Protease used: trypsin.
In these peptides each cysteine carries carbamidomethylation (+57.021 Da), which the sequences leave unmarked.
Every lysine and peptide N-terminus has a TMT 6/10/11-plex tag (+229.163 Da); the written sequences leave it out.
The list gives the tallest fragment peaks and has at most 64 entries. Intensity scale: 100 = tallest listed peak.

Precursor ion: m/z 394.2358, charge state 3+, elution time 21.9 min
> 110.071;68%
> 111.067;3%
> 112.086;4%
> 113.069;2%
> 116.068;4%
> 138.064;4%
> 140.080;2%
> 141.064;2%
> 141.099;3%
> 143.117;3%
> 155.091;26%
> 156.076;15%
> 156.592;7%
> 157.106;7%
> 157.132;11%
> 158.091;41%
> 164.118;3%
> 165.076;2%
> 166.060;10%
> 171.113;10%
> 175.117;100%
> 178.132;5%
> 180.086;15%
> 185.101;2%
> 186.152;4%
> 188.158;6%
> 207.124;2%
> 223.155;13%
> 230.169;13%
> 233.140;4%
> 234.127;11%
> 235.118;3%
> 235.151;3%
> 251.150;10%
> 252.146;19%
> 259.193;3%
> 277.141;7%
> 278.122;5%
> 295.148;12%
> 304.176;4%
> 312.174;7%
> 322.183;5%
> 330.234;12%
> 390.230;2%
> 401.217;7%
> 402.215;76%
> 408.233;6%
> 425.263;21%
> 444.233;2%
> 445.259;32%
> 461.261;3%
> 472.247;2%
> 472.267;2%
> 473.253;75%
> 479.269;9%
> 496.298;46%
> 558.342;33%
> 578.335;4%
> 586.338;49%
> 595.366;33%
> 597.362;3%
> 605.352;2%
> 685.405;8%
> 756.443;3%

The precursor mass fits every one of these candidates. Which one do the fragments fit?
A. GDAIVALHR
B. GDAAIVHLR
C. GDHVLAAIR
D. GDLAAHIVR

GDAIVALHR, labeled A. Looking at matched b and y ions, we get 11 for A, 5 for B, 2 for C and 4 for D.

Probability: 0.99
Annotated peaks: 110.07 (imm. H), 112.09 (imm. R-NH3), 143.12 (internal VA-CO), 156.59 (y2++), 157.11 (y1-H2O), 158.09 (y1-NH3), 171.11 (internal VA), 175.12 (y1), 223.16 (internal LH-CO), 230.17 (cleaved tag), 251.15 (internal LH), 259.19 (a1), 295.15 (y2-NH3), 312.17 (y2), 322.18 (internal ALH), 402.22 (b2), 408.23 (y3-NH3), 425.26 (y3), 445.26 (a3), 473.25 (b3), 479.27 (y4-NH3), 496.30 (y4), 558.34 (a4), 578.34 (y5-NH3), 586.34 (b4), 595.37 (y5), 685.41 (b5), 756.44 (b6)